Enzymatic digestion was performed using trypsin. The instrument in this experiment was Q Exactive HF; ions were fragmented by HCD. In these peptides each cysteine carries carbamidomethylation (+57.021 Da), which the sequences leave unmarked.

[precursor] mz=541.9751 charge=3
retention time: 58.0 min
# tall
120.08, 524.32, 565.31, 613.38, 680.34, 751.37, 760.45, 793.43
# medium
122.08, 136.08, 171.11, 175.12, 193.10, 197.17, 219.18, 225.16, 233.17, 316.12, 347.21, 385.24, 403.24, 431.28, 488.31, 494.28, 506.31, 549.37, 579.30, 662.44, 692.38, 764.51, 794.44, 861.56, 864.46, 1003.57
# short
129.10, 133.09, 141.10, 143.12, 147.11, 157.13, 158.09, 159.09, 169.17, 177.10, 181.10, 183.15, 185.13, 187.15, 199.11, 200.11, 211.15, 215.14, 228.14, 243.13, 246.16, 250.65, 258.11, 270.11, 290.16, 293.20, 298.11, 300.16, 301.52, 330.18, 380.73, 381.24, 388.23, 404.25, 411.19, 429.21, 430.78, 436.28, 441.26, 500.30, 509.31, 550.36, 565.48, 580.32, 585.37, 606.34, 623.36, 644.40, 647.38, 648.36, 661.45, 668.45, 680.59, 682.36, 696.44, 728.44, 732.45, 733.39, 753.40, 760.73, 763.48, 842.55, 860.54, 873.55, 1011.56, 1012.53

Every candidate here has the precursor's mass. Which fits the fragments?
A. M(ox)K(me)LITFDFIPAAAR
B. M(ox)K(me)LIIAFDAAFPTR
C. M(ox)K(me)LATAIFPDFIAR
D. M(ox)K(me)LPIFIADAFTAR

D = M(ox)K(me)LPIFIADAFTAR. b and y ions matched in the spectrum: 5 for A, 3 for B, 6 for C and 14 for D.

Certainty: strong
Peak identities: 120.08 is Imm-F; 157.13 is internal IA-CO; 158.09 is y_1-NH3; 175.12 is y_1; 183.15 is internal LP-CO; 185.13 is internal IA; 211.15 is internal LP; 246.16 is y_2; 250.65 is b_4 2+; 290.16 is b_2; 330.18 is y_3-NH3; 347.21 is y_3; 380.73 is b_6 2+; 403.24 is b_3; 494.28 is y_4; 565.31 is y_5; 613.38 is b_5; 680.34 is y_6; 732.45 is a_6; 751.37 is y_7; 760.45 is b_6; 864.46 is y_8